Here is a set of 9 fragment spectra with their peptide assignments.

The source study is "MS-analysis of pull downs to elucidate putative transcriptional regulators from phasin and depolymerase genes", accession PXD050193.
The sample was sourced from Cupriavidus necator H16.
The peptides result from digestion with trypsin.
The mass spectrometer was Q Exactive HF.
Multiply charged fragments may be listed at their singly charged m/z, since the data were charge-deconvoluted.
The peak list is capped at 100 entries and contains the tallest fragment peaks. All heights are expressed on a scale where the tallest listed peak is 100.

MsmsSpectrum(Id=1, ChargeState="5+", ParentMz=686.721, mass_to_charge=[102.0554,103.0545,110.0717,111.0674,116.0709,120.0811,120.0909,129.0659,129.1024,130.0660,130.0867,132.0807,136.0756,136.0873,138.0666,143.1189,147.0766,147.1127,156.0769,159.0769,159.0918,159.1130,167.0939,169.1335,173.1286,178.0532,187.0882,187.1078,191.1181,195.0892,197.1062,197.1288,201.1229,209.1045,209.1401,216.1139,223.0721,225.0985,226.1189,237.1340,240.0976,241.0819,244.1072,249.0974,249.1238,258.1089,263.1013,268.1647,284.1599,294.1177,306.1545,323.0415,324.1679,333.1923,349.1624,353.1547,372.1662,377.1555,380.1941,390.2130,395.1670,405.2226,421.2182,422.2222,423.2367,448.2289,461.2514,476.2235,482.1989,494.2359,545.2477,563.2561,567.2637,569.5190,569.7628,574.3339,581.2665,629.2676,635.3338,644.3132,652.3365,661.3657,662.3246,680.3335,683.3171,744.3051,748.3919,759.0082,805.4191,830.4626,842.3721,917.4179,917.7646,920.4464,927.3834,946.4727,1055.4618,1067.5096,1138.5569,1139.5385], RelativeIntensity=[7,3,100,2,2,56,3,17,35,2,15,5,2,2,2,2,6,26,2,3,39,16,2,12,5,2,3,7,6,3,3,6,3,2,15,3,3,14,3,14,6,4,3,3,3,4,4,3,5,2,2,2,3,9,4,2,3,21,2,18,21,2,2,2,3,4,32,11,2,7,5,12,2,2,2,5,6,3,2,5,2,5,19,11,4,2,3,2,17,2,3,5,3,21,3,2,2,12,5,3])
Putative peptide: EQHVSVPVSHFDEDKFESGHAFDGSSIAGWK
Assignment confidence: very high
Close rivals: nothing close
Identified fragments:
  102.0554 a1+
  110.0717 imm. H
  120.0811 imm. F
  129.0659 int(AG)
  129.1024 y1-H2O+
  130.0867 y1-NH3+
  147.1127 y1+
  159.0918 imm. W
  159.1130 int(VS-CO)
  167.0939 int(GH-CO)
  169.1335 int(VP-CO)
  173.1286 int(SI-CO)
  187.1078 int(VS)
  195.0892 int(GH)
  197.1288 int(VP)
  201.1229 int(SI)
  209.1045 int(HA)
  209.1401 int(HV-CO)
  216.1139 int(GW-CO)
  225.0985 int(SH)
  237.1340 int(HV)
  240.0976 b2-H2O+
  241.0819 b2-NH3+
  244.1072 int(GW)
  258.1089 b2+
  263.1013 int(FD)
  284.1599 int(SVP)
  306.1545 int(HVS-H2O)
  324.1679 int(HVS)
  333.1923 y2+
  353.1547 int(SGHA)
  372.1662 int(SHF)
  377.1555 b3-H2O+
  380.1941 b7-H2O++
  390.2130 y3+
  395.1670 b3+
  421.2182 int(PVSH)
  423.2367 int(HVSV)
  461.2514 y4+
  476.2235 b4-H2O+
  494.2359 b4+
  563.2561 b5-H2O+
  574.3339 y5+
  581.2665 b5+
  652.3365 a6+
  661.3657 y6+
  662.3246 b6-H2O+
  680.3335 b6+
  683.3171 precursor-NH3^5
  748.3919 y7+
  805.4191 y8+
  917.4179 y25+++
  920.4464 y9+
  946.4727 b9-NH3+
  1067.5096 y10+
  1138.5569 y11+

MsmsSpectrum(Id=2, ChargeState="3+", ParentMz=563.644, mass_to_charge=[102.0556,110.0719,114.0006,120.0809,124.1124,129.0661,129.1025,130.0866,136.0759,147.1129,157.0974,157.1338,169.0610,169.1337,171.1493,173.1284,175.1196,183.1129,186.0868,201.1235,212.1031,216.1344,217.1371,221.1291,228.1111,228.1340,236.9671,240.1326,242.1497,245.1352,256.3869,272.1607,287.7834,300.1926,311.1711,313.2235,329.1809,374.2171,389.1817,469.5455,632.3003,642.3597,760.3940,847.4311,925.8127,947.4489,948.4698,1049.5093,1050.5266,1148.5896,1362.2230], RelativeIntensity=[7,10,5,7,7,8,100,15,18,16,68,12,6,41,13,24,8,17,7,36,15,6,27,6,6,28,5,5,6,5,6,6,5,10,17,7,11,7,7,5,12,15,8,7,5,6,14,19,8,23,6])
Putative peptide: VGALSIVTTSKEEAQR
Assignment confidence: very high
Close rivals: nothing close
Identified fragments:
  102.0556 imm. E
  129.1025 a2+
  157.0974 b2+
  175.1196 y1+
  228.1340 b3+
  242.1497 int(GAL)
  272.1607 int(ALS)
  300.1926 int(SIV)
  329.1809 int(GALS)
  374.2171 y3+
  632.3003 y5+
  760.3940 y6+
  847.4311 y7+
  948.4698 y8+
  1049.5093 y9+
  1148.5896 y10+

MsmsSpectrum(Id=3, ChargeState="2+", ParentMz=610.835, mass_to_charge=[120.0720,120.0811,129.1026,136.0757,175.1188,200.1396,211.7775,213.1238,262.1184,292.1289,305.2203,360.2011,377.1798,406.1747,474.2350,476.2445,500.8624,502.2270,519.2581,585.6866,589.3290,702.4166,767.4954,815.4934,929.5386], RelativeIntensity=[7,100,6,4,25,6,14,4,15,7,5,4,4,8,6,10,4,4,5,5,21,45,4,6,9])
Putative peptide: SGFNILIVSDR
Assignment confidence: very high
Close rivals: nothing close
Identified fragments:
  120.0811 imm. F
  175.1188 y1+
  262.1184 int(FN)
  292.1289 b3+
  377.1798 y3+
  406.1747 b4+
  476.2445 y4+
  502.2270 b5-NH3+
  519.2581 b5+
  589.3290 y5+
  702.4166 y6+
  815.4934 y7+
  929.5386 y8+

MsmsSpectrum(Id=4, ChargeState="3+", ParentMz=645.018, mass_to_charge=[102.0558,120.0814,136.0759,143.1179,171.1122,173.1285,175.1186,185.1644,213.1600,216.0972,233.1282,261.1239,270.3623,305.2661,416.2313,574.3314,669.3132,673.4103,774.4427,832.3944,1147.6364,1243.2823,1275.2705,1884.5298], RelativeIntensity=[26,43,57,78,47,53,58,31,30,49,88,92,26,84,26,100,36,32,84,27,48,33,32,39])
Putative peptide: VASGAAETVPYITVTNLAR
Assignment confidence: high
Close rivals: nothing close
Identified fragments:
  102.0558 imm. E
  136.0759 imm. Y
  143.1179 a2+
  171.1122 b2+
  175.1186 y1+
  216.0972 int(TN)
  233.1282 int(PY-CO)
  261.1239 int(PY)
  574.3314 y5+
  669.3132 b8-H2O+
  673.4103 y6+
  774.4427 y7+
  1147.6364 y10+

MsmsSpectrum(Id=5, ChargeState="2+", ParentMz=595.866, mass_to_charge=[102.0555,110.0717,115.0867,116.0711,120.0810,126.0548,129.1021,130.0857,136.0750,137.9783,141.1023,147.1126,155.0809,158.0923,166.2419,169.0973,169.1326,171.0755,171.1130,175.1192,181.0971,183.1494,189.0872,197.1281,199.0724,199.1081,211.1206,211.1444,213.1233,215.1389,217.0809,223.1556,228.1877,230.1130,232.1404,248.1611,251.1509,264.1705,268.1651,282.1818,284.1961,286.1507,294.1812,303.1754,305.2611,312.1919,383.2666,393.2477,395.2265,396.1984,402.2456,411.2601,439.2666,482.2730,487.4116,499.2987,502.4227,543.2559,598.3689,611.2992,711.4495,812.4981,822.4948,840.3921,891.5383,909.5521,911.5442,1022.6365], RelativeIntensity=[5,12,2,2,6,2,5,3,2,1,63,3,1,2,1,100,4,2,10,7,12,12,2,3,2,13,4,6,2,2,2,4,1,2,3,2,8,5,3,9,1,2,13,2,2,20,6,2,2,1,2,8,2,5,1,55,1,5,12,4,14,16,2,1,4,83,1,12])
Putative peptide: APLPTLVPVAGR
Assignment confidence: very high
Close rivals: nothing close
Identified fragments:
  141.1023 a2+
  158.0923 y1-NH3+
  169.0973 b2+
  169.1326 int(VP-CO)
  171.1130 int(VA)
  175.1192 y1+
  181.0971 int(PT-H2O)
  183.1494 int(PL-CO)
  197.1281 int(VP)
  199.1081 int(PT)
  211.1444 int(PL)
  215.1389 int(TL)
  232.1404 y2+
  264.1705 b3-H2O+
  268.1651 int(PVA)
  282.1818 b3+
  286.1507 y3-NH3+
  294.1812 int(LPT-H2O)
  303.1754 y3+
  312.1919 int(LPT)
  402.2456 y4+
  411.2601 int(PTLV)
  482.2730 y5-NH3+
  499.2987 y5+
  598.3689 y6+
  711.4495 y7+
  812.4981 y8+
  891.5383 y9-H2O+
  909.5521 y9+
  1022.6365 y10+

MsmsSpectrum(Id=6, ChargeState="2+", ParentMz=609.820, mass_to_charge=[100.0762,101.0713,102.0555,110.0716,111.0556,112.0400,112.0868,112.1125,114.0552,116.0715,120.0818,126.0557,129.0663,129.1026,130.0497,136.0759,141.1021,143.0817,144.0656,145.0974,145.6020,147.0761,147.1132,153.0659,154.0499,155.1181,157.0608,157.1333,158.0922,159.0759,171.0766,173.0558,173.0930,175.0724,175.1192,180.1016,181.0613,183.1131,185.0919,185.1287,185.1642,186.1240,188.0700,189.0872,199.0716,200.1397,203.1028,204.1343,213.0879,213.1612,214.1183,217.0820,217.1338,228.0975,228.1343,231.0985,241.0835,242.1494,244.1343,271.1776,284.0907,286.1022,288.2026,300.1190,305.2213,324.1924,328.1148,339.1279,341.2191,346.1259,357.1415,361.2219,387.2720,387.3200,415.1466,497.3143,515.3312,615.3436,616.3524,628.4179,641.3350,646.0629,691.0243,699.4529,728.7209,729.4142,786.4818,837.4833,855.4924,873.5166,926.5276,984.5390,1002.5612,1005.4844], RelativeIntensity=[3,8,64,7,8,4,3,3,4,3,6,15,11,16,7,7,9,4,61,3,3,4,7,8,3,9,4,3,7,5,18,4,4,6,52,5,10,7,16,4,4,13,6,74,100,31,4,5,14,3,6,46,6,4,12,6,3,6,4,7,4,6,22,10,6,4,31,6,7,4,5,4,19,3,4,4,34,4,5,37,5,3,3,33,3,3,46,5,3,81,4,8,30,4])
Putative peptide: DTESSALQVLR
Assignment confidence: very high
Close rivals: nothing close
Identified fragments:
  101.0713 imm. Q
  102.0555 imm. E
  112.0868 imm. R-NH3
  147.0761 int(SS-CO)
  157.0608 int(SS-H2O)
  157.1333 int(AL-CO)
  158.0922 y1-NH3+
  159.0759 int(SA)
  175.0724 int(SS)
  175.1192 y1+
  185.1287 int(AL)
  185.1642 int(VL-CO)
  189.0872 a2+
  199.0716 b2-H2O+
  200.1397 int(QV-CO)
  203.1028 int(TE-CO)
  213.0879 int(TE-H2O)
  213.1612 int(VL)
  217.0820 b2+
  228.1343 int(QV)
  231.0985 int(TE)
  242.1494 int(LQ)
  271.1776 y2-NH3+
  288.2026 y2+
  328.1148 b3-H2O+
  341.2191 int(LQV)
  346.1259 b3+
  387.2720 y3+
  415.1466 b4-H2O+
  515.3312 y4+
  628.4179 y5+
  699.4529 y6+
  786.4818 y7+
  873.5166 y8+
  1002.5612 y9+

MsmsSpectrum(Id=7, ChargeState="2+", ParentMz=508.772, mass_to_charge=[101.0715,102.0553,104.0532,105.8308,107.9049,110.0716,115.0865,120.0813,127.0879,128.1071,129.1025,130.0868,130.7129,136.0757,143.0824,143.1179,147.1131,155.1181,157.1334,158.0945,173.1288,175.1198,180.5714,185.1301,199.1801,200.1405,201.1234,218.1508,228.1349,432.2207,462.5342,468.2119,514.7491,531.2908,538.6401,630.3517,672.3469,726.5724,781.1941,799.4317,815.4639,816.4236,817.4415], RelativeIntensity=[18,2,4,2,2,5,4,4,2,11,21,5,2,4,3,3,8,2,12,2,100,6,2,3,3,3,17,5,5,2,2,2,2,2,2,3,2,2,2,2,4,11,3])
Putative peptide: TVADVVAGER
Assignment confidence: very high
Close rivals: nothing close
Identified fragments:
  102.0553 imm. E
  158.0945 y1-NH3+
  173.1288 a2+
  175.1198 y1+
  201.1234 b2+
  228.1349 int(VAG)
  432.2207 y4+
  531.2908 y5+
  630.3517 y6+
  816.4236 y8+

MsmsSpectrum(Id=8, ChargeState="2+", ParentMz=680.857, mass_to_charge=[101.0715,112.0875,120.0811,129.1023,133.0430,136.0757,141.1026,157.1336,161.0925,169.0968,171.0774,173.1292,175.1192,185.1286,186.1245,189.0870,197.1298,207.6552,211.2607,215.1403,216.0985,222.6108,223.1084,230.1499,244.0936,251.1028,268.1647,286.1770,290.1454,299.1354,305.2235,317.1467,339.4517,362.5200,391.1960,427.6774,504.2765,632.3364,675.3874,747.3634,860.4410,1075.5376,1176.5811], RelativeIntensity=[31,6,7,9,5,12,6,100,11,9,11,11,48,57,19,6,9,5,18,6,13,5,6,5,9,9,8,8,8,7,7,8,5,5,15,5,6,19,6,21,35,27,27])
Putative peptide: AITSQLDQITDR
Assignment confidence: very high
Close rivals: nothing close
Identified fragments:
  101.0715 imm. Q
  112.0875 imm. R-NH3
  157.1336 a2+
  161.0925 int(TS-CO)
  171.0774 int(TS-H2O)
  175.1192 y1+
  185.1286 b2+
  189.0870 int(TS)
  197.1298 int(IT-H2O)
  215.1403 int(IT)
  216.0985 int(SQ)
  244.0936 int(DQ)
  268.1647 b3-H2O+
  286.1770 b3+
  290.1454 y2+
  299.1354 int(TSQ-H2O)
  317.1467 int(TSQ)
  391.1960 y3+
  504.2765 y4+
  632.3364 y5+
  747.3634 y6+
  860.4410 y7+
  1075.5376 y9+
  1176.5811 y10+

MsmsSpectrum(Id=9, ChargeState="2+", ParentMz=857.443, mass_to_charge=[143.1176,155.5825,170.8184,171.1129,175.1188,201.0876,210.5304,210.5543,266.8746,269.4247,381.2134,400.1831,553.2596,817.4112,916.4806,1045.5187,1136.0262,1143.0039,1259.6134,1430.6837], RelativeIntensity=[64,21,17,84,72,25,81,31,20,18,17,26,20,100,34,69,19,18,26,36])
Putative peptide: AVLGNDVEVGANTAIDR
Assignment confidence: high
Close rivals: nothing close
Identified fragments:
  143.1176 a2+
  171.1129 b2+
  175.1188 y1+
  400.1831 int(LGND)
  553.2596 b6-NH3+
  817.4112 y8+
  916.4806 y9+
  1045.5187 y10+
  1259.6134 y12+
  1430.6837 y14+